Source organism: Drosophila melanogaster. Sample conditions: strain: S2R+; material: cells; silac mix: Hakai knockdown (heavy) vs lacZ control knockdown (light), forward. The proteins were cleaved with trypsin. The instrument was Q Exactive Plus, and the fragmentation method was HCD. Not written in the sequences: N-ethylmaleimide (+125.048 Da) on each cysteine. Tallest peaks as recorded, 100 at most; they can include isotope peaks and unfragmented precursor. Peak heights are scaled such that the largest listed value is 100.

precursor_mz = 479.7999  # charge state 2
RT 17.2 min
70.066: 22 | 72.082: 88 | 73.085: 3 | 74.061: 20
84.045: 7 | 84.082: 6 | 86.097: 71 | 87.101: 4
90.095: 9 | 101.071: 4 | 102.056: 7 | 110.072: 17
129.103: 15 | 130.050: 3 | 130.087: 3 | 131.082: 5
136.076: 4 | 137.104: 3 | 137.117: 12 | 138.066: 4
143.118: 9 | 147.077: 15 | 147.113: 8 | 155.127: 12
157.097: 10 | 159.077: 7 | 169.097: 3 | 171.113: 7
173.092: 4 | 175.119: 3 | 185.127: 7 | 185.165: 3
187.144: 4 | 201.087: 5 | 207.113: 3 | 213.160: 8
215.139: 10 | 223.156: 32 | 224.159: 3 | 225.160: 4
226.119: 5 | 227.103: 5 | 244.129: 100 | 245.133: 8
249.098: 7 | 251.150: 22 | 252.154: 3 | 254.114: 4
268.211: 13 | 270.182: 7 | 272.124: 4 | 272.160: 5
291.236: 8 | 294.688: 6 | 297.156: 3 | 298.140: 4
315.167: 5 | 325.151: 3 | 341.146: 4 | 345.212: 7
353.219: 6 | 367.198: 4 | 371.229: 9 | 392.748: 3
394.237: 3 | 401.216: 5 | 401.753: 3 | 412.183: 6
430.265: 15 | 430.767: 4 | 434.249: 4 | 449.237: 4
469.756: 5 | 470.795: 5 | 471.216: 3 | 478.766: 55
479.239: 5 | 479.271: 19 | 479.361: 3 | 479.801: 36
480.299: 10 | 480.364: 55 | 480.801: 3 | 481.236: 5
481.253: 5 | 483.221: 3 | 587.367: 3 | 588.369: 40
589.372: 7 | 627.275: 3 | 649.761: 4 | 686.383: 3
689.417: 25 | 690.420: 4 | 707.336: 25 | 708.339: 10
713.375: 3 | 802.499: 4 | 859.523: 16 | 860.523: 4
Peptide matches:
#1 VGITPAEK[Label:13C(6)15N(2)]K[Label:13C(6)15N(2)] | 99%
PTMs: a heavy SILAC label on K8 and a heavy SILAC label on K9 | Mass error: +2.4 ppm | Backbone bonds with an ion: 6 of 8 | Organism: Drosophila melanogaster | Residues the ladder does not order: P5-E7
Ion assignments: {"70.07": "imm. P", "72.08": "imm. V", "73.09": "imm. V isotope", "74.06": "imm. T", "84.05": "imm. E-H2O", "86.10": "imm. L/I", "87.10": "imm. L/I isotope", "102.06": "imm. E", "129.10": "a2+", "137.12": "y1-H2O+", "143.12": "internal GI-CO", "155.13": "y1+", "157.10": "b2+", "169.10": "internal PA", "171.11": "internal GI", "173.09": "internal AE-CO", "187.14": "internal IT-CO", "201.09": "internal AE", "215.14": "internal IT", "270.18": "b3+", "272.16": "internal GIT", "291.24": "y2+", "294.69": "y5++", "298.14": "internal PAE", "345.21": "y6++", "353.22": "b4-H2O+", "371.23": "b4+", "392.75": "y7-H2O++", "401.75": "y7++", "430.27": "y8++", "430.77": "y8++ isotope", "434.25": "internal PAEK[Label:13C(6)15N(2)]", "470.80": "precursor-H2O++", "479.80": "precursor++", "480.30": "precursor++ isotope", "480.80": "precursor++ 2nd isotope", "588.37": "y5+", "589.37": "y5+ isotope", "689.42": "y6+", "690.42": "y6+ isotope", "802.50": "y7+", "859.52": "y8+", "860.52": "y8+ isotope"}